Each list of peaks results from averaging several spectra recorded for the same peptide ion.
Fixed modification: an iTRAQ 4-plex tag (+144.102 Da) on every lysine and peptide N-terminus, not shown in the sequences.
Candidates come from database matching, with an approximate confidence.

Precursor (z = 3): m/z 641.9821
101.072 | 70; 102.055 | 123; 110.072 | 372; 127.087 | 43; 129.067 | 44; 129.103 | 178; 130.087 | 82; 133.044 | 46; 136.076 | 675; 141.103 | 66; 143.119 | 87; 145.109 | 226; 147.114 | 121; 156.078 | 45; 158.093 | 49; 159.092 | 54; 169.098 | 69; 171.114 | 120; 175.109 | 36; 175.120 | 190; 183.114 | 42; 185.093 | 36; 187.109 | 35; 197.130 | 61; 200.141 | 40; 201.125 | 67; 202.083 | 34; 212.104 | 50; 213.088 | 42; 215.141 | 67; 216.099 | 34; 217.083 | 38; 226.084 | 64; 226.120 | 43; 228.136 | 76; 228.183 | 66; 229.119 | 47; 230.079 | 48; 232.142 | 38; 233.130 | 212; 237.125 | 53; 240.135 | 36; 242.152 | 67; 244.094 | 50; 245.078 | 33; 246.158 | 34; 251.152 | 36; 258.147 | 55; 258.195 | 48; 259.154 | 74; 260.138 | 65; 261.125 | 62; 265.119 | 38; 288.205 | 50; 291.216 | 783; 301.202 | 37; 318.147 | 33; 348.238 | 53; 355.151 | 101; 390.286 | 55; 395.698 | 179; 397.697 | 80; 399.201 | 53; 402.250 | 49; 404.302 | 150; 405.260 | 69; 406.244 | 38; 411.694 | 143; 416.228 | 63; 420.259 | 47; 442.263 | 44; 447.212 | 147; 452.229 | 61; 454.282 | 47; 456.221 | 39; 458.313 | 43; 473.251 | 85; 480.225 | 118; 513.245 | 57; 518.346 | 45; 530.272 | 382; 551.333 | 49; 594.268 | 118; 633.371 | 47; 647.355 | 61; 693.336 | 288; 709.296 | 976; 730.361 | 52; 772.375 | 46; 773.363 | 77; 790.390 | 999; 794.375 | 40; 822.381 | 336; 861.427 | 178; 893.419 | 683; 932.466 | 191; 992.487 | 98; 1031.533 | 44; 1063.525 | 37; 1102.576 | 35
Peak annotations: 136.08 is Y immonium | 141.10 is AP-CO internal | 143.12 is AV-CO internal | 145.11 is intact tag | 158.09 is y1-NH3 | 169.10 is AP internal | 171.11 is AV internal | 175.12 is y1 | 185.09 is PS internal | 201.13 is DI-CO internal | 202.08 is ND-CO internal | 212.10 is GGP internal | 229.12 is DI internal | 230.08 is ND internal | 232.14 is y2 | 233.13 is PY-CO internal | 240.14 is AAP internal | 242.15 is AVA internal | 260.14 is b1 | 261.13 is PY internal | 318.15 is PYG internal | 395.70 is y8^2 | 399.20 is y4-NH3 | 416.23 is y4 | 452.23 is a3 | 456.22 is y5-NH3 | 473.25 is y5 | 480.23 is b3 | 513.25 is y6-NH3 | 530.27 is y6 | 594.27 is b4 | 693.34 is y7 | 709.30 is b5 | 772.38 is y8-H2O | 773.36 is y8-NH3 | 790.39 is y8 | 794.38 is a6 | 822.38 is b6 | 861.43 is y9 | 893.42 is b7 | 932.47 is y10 | 992.49 is b8 | 1031.53 is y11 | 1063.53 is b9 | 1102.58 is y12
Top candidate: DGYNDIAVAAPYGGPSGR - 99%
Theoretical neutral mass: 1922.9244 Da
Share of listed intensity explained: 63%

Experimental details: The sample comes from Plasmodium falciparum. For these spectra the fragmentation method was HCD.